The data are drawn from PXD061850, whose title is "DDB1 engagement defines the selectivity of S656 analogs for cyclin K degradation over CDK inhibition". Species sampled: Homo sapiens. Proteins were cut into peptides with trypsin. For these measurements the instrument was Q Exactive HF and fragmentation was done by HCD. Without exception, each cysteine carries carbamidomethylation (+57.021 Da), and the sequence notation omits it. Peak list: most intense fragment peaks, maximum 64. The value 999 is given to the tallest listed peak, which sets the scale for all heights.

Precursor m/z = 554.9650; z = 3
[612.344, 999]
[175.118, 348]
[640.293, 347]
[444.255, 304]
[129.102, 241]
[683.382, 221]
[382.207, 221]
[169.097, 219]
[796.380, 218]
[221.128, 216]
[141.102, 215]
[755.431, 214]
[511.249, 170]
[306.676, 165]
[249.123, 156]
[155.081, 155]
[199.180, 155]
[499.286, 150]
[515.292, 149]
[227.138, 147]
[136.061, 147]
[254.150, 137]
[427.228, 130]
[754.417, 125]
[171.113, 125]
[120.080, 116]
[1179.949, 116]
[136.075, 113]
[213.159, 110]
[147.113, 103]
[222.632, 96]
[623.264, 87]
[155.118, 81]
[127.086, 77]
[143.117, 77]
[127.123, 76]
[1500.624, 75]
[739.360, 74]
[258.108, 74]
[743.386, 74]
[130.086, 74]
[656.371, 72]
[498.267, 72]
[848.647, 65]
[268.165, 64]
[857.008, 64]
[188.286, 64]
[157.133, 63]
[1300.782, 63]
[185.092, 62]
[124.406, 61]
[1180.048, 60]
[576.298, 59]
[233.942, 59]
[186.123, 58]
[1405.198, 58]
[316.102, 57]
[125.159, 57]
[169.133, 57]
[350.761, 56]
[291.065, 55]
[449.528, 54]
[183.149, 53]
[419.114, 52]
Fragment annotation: y1 +R at 175.118, y4 +PTA at 444.255, y4^2 at 222.632, y5 +A at 515.292, y6 +P at 612.344, y6^2 at 306.676, y7 +A at 683.382, y8 +A at 754.417, b2 +[+26.0157]-IN at 254.150, b3 +Q at 382.207, b4 +E at 511.249, b5 +E at 640.293, b6 +V at 739.360, b7 +G at 796.380, y4-NH3 at 427.228, y5-NH3 at 498.267, b5-NH3 at 623.264, internal AP-CO at 141.102, internal GL-CO at 143.117, internal AP at 169.097, internal GL at 171.113, internal QE at 258.108
Best match: [+26.0157]-INQEEVGLAAPAPTAR
Certainty: highly likely, 90%
Mods: an acetaldehyde adduct on the N-terminus
Theoretical neutral mass: 1661.8737 Da
Matched intensity: 54%
Cleavages seen: 12 of 15
Source protein: Myeloid cell nuclear differentiation antigen (MNDA, P41218)
Position in protein: 104-119
Observed mass: 1661.873 Da
Order taken from the database: I1-N2, P13-A15